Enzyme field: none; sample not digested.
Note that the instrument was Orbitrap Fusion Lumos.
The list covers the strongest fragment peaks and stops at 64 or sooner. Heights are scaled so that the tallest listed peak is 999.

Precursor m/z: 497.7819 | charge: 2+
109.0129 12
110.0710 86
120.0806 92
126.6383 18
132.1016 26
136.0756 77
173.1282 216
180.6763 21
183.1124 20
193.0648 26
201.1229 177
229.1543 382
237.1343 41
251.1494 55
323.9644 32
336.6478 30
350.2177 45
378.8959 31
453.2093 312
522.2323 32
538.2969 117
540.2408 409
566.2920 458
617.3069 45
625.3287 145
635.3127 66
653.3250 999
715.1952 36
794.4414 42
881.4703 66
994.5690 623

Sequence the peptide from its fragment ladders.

The uncharged mass of the precursor at m/z 497.7819 (2+) is 993.549 Da.

We read the y series from the C-terminus, starting from water plus a proton (19.018):
y1 132.1016: +113.0838 = L/I
y2 229.1543: +97.0527 = P
y? 794.4414: +565.2871 = an unassigned stretch
y? 881.4703: +87.0289 = S
Going from the last y ion to the whole peptide (MH+): 113.09 = L/I

b ions: N-terminus first, starting mass one proton (1.007):
b2 201.1229: +200.1156 = a gap that could be L/I + S, or T + V
b? 540.2408: +339.1179 = an unassigned stretch
b? 653.3250: +113.0842 = L/I
Going from the last b ion to the whole peptide (MH+ minus water): 323.22 = an unassigned stretch

Given the precursor mass, the b ion at 653.3250 and the y ion at 229.1543 break bonds that are 113.08 apart: L/I

So far the sequence reads LS[339.1179]LLPL, with masses in place of the unread parts. Mass does not tell L from I, so L stands for either.

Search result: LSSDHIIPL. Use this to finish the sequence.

The gap of 339.1179 is SDH, calculated 339.118.
Total: 993.549 Da calculated, 993.549 Da from the precursor.

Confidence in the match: confident
Matched peaks: imm(H) (110.0710) | y1+ (132.1016) | a2+ (173.1282) | b2-H2O+ (183.1124) | b2+ (201.1229) | y2+ (229.1543) | int(HI) (251.1494) | int(SDHI) (453.2093) | b5-H2O+ (522.2323) | b5+ (540.2408) | a6+ (625.3287) | b6-H2O+ (635.3127) | b6+ (653.3250) | y7+ (794.4414) | y8+ (881.4703)